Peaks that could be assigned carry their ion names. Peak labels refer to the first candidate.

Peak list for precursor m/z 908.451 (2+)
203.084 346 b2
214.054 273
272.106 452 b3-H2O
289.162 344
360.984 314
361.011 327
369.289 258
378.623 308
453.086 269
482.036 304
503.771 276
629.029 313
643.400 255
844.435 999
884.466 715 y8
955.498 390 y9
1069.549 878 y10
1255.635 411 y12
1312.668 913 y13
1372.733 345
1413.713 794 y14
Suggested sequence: AMSLTGSVNAGSAAYFLR
Confidence in the match: 90%
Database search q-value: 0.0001 | From protein: NfeD protein (nfeD, Q8KE94) | Protein's organism: Chlorobaculum tepidum | Order taken from the database: A1-M2, S3-L4, S7-V8, G11-R18

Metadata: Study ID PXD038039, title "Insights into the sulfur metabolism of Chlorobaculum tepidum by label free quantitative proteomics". Origin (species): Chlorobaculum tepidum TLS. The sample: material: whole cell lysate; time: 20 hours post incubation. Peptides were generated by digestion with trypsin. Fragmentation used: HCD.